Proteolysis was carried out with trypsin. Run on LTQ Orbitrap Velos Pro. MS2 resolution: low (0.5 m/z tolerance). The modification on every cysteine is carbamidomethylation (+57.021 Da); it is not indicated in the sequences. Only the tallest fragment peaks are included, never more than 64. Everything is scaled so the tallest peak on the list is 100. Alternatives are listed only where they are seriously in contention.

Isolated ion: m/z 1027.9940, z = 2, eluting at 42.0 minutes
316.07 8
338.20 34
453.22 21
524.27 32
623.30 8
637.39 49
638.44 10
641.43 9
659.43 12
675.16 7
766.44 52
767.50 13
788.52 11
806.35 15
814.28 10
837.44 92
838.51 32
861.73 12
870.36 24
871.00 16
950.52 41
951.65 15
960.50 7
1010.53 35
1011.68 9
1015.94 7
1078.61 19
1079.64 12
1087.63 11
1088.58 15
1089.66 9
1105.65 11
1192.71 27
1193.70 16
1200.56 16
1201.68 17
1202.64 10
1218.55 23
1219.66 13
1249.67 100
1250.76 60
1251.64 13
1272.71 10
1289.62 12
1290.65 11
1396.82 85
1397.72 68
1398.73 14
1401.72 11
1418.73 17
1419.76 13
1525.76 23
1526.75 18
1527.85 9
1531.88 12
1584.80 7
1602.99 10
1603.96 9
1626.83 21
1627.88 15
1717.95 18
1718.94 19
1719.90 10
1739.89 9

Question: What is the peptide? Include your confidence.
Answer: WELTEFGNQIAELADYR
Conf.: 0.99

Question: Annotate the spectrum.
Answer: b2 = 316.07, y2 = 338.20, y3 = 453.22, y4 = 524.27, y5 = 637.39, y5+i = 638.44, b5-H2O = 641.43, b5 = 659.43, y6 = 766.44, y6+i = 767.50, b6-H2O = 788.52, b6 = 806.35, y7 = 837.44, y7+i = 838.51, y8 = 950.52, y8+i = 951.65, b8-NH3 = 960.50, y9 = 1078.61, y9+i = 1079.64, b9-H2O = 1087.63, b9-NH3 = 1088.58, b9-NH3+i = 1089.66, b9 = 1105.65, y10 = 1192.71, y10+i = 1193.70, b10-H2O = 1200.56, b10-NH3 = 1201.68, b10-NH3+i = 1202.64, b10 = 1218.55, b10+i = 1219.66, y11 = 1249.67, y11+i = 1250.76, b11-NH3 = 1272.71, b11 = 1289.62, b11+i = 1290.65, y12 = 1396.82, y12+i = 1397.72, b12-NH3 = 1401.72, b12 = 1418.73, b12+i = 1419.76, y13 = 1525.76, y13+i = 1526.75, b13 = 1531.88, b14-H2O = 1584.80, y14 = 1626.83, y14+i = 1627.88, b15 = 1717.95, b15+i = 1718.94, y15 = 1739.89

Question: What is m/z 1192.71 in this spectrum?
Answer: That peak, m/z 1192.71, is y10: the last 10 residues (NQIAELADYR), charge 1+.